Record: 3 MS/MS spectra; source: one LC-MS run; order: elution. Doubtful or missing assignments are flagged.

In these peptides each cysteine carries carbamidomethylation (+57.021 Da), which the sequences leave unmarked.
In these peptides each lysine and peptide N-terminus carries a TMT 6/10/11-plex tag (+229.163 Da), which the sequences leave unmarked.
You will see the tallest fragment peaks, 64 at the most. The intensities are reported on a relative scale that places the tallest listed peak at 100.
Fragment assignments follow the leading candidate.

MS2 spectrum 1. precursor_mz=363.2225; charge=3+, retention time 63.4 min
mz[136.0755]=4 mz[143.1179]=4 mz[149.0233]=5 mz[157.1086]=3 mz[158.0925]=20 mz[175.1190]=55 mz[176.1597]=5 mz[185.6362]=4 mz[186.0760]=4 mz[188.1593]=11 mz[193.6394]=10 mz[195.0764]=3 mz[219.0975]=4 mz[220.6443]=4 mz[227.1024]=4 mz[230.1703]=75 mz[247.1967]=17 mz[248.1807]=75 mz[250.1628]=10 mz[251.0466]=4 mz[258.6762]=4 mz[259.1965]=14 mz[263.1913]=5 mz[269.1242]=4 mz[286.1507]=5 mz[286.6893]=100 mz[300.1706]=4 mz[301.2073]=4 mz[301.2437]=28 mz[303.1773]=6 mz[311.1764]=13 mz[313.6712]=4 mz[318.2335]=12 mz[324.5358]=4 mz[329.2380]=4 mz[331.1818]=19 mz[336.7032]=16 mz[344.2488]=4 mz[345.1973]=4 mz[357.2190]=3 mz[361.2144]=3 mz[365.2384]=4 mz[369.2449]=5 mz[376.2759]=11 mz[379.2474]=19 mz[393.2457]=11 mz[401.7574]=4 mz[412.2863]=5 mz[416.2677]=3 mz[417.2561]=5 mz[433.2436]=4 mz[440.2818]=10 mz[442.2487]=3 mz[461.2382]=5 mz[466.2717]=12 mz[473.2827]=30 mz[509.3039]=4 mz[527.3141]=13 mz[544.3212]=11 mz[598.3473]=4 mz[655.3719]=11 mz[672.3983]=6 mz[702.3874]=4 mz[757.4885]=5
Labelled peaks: 157.1086 is y_1-H2O, 158.0925 is y_1-NH3, 175.1190 is y_1, 193.6394 is b_1++, 220.6443 is b_2-NH3++, 230.1703 is intact tag, 286.1507 is y_2-NH3, 303.1773 is y_2, 336.7032 is b_5++, 357.2190 is parent-H2O+++, 393.2457 is b_6++, 440.2818 is b_2-NH3, 473.2827 is y_4, 527.3141 is b_3-NH3, 544.3212 is y_5, 598.3473 is b_4-NH3, 655.3719 is b_5-NH3, 672.3983 is b_5, 702.3874 is y_7
Sequences that fit: {"RASAGLQR": "good"}
Precursor error: -0.4 ppm | Share of listed intensity explained: 38% | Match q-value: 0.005 | Protein's organism: Homo sapiens

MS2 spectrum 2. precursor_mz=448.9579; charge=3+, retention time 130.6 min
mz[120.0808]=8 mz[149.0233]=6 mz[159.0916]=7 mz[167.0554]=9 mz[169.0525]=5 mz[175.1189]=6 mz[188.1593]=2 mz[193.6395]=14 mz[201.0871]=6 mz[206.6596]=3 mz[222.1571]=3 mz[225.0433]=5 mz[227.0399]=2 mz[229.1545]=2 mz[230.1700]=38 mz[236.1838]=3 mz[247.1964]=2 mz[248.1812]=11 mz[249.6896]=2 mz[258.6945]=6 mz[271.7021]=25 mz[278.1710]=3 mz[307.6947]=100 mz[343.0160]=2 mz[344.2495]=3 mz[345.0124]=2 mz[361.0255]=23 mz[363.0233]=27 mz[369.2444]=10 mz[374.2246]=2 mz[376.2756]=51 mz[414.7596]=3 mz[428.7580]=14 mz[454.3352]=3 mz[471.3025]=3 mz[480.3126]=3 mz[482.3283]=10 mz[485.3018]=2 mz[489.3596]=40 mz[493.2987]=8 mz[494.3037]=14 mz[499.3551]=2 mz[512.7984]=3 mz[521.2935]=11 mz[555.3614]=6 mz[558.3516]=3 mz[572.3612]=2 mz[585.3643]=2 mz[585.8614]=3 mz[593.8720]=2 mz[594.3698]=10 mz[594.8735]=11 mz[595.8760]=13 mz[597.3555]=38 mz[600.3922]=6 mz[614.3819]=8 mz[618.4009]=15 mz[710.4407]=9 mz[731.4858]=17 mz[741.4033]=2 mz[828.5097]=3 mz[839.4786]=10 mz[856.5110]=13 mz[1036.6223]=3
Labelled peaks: 193.6395 is b_1++, 230.1700 is intact tag, 307.6947 is b_3++, 376.2756 is y_1, 414.7596 is y_5-H2O++, 428.7580 is b_5++, 482.3283 is b_2-NH3, 485.3018 is b_6++, 489.3596 is y_2, 499.3551 is b_2, 597.3555 is b_3-NH3, 600.3922 is y_3-H2O, 614.3819 is b_3, 618.4009 is y_3, 710.4407 is b_4-NH3, 731.4858 is y_4, 828.5097 is y_5-H2O, 839.4786 is b_5-NH3, 856.5110 is b_5
Sequences that fit: {"RIDLELK": "good"}
Precursor error: -1.8 ppm | Share of listed intensity explained: 58% | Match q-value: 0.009 | Protein's organism: Homo sapiens

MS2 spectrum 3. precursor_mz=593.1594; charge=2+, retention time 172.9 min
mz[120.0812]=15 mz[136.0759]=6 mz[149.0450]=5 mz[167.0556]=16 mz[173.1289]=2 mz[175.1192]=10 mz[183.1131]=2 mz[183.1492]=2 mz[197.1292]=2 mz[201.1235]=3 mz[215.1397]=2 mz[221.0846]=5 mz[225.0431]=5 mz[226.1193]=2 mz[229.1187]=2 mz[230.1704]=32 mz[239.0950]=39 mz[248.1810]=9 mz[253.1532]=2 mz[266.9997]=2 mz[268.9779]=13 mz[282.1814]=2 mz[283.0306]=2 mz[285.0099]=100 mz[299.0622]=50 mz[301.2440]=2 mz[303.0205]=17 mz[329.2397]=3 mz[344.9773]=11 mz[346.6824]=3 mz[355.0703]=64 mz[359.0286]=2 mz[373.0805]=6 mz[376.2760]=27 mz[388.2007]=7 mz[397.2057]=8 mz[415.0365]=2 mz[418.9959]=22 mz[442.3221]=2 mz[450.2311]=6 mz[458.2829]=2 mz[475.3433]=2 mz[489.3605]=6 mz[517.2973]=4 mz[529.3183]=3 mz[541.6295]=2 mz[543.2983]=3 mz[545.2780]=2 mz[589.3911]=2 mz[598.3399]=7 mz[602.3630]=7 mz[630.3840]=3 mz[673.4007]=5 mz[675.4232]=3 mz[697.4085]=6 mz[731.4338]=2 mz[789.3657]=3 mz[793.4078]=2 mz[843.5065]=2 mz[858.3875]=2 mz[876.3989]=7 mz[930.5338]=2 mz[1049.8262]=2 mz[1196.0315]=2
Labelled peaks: no assignments
Sequences that fit: unidentified

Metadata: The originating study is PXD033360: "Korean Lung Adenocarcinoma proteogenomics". This sample is of Homo sapiens origin. Proteolysis was carried out with trypsin. Fragment spectra were generated by HCD and measured on Q Exactive.